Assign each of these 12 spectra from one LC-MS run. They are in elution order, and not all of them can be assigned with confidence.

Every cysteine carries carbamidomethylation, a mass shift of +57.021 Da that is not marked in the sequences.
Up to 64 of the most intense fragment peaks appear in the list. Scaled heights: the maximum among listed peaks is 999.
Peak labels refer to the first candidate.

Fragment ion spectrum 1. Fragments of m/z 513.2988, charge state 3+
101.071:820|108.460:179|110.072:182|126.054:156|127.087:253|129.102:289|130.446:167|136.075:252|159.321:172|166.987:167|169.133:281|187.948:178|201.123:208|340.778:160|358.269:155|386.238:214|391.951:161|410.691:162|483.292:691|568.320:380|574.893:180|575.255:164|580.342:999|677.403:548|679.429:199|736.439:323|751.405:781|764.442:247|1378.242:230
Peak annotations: nothing assigned
Proposed sequence: unknown

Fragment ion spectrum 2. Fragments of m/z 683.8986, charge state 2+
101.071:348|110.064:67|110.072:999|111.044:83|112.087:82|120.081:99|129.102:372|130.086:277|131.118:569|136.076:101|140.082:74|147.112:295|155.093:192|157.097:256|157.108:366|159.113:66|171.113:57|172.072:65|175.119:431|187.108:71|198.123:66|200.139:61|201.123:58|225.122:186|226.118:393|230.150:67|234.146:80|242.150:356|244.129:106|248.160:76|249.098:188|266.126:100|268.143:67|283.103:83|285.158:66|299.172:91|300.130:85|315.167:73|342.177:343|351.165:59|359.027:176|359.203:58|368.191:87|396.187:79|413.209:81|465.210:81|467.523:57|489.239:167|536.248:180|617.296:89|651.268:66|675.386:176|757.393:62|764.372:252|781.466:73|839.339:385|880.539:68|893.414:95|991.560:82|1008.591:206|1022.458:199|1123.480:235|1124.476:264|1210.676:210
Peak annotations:
  175.119 y1
  359.203 y3
  757.393 y7
  1210.676 y11
  781.466 b7
  880.539 b8
  1008.591 b9
  157.108 y1-H2O
  342.177 y3-NH3
  268.143 b2-NH3
  991.560 b9-NH3
  675.386 prec-NH3++
  101.071 imm. Q
  112.087 imm. R-NH3
Proposed sequence: RQVLLNGVQPSR
Confidence: high, 90%
Modified residues: none; Chemical formula: C58H103N21O17; Error: -1.0 ppm; Matched intensity: 24%; Order not shown by the fragments: Q2-L5, N6-G7, P10-S11

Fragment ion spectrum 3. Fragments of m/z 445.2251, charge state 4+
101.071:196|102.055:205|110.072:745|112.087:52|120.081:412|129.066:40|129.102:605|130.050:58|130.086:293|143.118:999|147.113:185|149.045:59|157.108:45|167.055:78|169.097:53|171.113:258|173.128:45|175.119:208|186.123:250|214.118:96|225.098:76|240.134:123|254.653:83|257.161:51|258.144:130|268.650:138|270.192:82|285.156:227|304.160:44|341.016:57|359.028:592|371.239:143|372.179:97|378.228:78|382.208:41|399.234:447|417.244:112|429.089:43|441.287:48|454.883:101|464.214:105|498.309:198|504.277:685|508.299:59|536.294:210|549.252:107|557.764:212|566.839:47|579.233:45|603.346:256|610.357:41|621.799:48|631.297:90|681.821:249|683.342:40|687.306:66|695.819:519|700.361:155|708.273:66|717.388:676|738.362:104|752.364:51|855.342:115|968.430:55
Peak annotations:
  147.113 y1
  621.799 y9++
  270.192 b2
  399.234 b3
  536.294 b4
  268.650 b4++
  557.764 b8++
  372.179 b8+++
  631.297 b9++
  695.819 b10++
  464.214 b10+++
  752.364 b11++
  129.102 y1-H2O
  130.086 y1-NH3
  257.161 y2-H2O
  258.144 y2-NH3
  681.821 y10-NH3++
  382.208 b3-NH3
  549.252 b8-NH3++
  687.306 b10-NH3++
  371.239 a3
  508.299 a4
  579.233 int. FCRD
  101.071 imm. Q
  102.055 imm. E
  110.072 imm. H
  112.087 imm. R-NH3
  120.081 imm. F
Proposed sequence: RLEHFCRDFELQK
Confidence: very high, 99%
Modified residues: only the fixed ones; Chemical formula: C78H120N24O22S; Error: -0.9 ppm; Matched intensity: 47%; Order not shown by the fragments: R1-L2, F5-D8

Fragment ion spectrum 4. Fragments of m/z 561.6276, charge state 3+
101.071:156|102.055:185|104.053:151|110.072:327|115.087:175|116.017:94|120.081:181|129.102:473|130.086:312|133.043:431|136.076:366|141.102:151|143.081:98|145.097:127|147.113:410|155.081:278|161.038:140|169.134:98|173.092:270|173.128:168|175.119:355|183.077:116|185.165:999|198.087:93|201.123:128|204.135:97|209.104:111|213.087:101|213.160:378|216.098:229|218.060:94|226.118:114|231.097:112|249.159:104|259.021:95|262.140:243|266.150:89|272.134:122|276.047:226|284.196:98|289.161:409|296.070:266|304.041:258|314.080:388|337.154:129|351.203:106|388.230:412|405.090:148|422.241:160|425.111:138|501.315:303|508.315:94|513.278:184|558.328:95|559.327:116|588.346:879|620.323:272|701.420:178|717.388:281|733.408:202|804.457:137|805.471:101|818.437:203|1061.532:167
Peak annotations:
  147.113 y1
  262.140 y2
  620.323 y6
  733.408 y7
  129.102 y1-H2O
  130.086 y1-NH3
  183.077 b2-H2O
  102.055 a1
  173.092 a2
  101.071 imm. Q
  110.072 imm. H
Proposed sequence: EAATQAHQILGSTIDK
Confidence: moderate, 80%
Also possible: none of these, very low, 20%

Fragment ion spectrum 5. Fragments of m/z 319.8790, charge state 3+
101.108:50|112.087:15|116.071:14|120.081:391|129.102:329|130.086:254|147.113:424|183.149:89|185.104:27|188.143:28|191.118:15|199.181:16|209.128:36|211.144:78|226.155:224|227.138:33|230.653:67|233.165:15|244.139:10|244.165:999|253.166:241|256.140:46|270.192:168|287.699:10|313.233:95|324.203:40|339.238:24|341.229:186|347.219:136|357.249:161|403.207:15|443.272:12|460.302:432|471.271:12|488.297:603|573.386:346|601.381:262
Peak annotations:
  147.113 y1
  244.165 y2
  357.249 y3
  270.192 b2
  341.229 b3
  488.297 b4
  601.381 b5
  129.102 y1-H2O
  130.086 y1-NH3
  226.155 y2-H2O
  227.138 y2-NH3
  339.238 y3-H2O
  253.166 b2-NH3
  324.203 b3-NH3
  471.271 b4-NH3
  313.233 a3
  460.302 a4
  573.386 a5
  183.149 int. LP-CO
  211.144 int. LP
  101.108 imm. K
  112.087 imm. R-NH3
  120.081 imm. F
Proposed sequence: IRAFILPK
Confidence: high, 95%
Modified residues: none; Chemical formula: C47H80N12O9; Error: -2.0 ppm; Matched intensity: 92%; Order not shown by the fragments: I1-R2

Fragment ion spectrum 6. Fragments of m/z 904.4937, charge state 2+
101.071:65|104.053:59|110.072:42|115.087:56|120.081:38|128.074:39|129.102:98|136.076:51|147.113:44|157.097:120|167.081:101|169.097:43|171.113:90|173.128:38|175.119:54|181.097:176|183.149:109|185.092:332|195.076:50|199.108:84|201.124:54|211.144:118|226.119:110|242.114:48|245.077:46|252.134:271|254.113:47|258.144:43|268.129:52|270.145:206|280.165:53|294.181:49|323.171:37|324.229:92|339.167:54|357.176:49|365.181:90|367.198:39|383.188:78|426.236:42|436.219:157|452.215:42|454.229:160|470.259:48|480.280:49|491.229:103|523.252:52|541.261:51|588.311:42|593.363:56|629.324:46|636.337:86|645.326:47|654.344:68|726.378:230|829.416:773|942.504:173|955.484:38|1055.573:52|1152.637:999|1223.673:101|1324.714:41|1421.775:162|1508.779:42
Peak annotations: nothing assigned
Proposed sequence: unknown

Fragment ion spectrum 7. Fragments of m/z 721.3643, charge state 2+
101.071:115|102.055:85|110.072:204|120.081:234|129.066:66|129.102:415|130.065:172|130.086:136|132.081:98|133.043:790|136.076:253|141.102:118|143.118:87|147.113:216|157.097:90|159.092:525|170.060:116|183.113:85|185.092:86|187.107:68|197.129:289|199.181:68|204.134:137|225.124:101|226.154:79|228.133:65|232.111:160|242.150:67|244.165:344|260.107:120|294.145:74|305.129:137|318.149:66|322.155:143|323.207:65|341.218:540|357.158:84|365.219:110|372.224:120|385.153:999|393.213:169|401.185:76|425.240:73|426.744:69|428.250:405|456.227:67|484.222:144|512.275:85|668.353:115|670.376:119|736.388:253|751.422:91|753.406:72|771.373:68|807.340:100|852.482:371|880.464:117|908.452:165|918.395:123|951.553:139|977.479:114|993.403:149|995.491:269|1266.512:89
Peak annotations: nothing assigned
Proposed sequence: none found

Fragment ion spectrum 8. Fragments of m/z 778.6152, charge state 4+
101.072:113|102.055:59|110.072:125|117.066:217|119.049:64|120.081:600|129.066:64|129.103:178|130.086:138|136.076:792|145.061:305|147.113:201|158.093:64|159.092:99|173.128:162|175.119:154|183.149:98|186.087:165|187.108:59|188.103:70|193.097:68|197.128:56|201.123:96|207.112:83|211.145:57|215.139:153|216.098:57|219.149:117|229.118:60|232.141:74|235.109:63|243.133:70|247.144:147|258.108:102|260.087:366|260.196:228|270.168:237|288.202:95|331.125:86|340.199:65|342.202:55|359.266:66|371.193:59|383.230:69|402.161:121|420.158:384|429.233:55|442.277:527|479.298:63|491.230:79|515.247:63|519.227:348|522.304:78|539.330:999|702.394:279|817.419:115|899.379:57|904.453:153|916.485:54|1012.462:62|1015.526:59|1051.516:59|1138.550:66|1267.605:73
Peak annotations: nothing assigned
Proposed sequence: unidentified

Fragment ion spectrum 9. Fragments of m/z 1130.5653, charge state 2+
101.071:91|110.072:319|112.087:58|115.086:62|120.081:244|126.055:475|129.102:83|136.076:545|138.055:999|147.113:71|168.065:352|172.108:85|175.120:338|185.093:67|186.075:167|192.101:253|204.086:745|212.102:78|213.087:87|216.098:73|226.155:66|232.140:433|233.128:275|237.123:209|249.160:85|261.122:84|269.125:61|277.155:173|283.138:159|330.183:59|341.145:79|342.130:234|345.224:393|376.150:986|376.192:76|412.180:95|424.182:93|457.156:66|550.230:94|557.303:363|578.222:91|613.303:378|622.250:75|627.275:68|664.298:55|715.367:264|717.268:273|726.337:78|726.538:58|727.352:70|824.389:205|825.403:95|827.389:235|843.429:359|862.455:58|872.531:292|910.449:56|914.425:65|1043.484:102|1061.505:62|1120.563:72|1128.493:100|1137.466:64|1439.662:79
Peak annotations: nothing assigned
Proposed sequence: unassigned

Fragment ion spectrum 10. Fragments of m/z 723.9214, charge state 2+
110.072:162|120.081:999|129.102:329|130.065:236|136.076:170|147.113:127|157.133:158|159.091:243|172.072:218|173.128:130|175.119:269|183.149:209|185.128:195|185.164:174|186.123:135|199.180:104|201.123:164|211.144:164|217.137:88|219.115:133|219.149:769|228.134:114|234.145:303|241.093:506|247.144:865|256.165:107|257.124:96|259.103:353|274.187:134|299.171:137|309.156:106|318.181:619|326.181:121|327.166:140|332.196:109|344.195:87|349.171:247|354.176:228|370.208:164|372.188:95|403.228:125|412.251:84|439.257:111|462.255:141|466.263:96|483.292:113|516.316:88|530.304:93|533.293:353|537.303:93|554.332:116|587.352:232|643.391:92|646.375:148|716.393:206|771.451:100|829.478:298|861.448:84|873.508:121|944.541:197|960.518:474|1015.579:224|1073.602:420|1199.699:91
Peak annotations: nothing assigned
Proposed sequence: no peptide assigned
Some peaks fit a peptide that may have been co-isolated: GNSIIMLEALERV [z=2] - b2 172.072, b3 259.103, y2 274.187, b4 372.188, y3 403.228, y4 516.316, y5 587.352, y6 716.393, y7 829.478, y8 960.518, y9 1073.602

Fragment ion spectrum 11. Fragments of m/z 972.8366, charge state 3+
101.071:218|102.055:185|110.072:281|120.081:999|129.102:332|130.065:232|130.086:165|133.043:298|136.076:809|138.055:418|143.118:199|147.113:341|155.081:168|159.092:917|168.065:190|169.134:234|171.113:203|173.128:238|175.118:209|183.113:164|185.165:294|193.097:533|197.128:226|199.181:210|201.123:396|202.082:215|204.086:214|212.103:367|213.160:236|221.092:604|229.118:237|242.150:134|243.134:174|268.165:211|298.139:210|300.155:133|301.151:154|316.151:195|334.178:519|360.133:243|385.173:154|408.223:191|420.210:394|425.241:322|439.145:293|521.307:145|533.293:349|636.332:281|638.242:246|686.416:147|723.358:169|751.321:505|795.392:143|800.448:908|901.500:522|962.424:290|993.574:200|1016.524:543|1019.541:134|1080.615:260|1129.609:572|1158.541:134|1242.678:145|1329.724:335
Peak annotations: nothing assigned
Proposed sequence: no reliable match

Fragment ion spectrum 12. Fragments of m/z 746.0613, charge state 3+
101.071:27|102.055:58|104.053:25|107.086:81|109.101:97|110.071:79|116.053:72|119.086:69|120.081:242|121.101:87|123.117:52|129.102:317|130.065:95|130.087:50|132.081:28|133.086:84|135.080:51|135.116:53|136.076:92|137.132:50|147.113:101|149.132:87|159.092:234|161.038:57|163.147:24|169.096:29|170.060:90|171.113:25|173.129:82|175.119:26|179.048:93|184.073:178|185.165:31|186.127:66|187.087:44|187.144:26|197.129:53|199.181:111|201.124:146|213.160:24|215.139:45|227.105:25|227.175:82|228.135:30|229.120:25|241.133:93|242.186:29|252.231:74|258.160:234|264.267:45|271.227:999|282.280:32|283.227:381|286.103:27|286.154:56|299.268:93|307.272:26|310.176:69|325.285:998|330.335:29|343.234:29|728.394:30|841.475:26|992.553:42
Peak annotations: nothing assigned
Proposed sequence: no confident match

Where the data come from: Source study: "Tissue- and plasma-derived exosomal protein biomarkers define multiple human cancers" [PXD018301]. Species listed for the study: Homo sapiens and Mus musculus. Sample conditions: strain: Pan02 (pancreatic cancer cell line); material: exosomes from cell culture supernatant; extract: sequential ultracentrifugation, tryptic digest. The protease here was trypsin. Note that fragmentation was by HCD.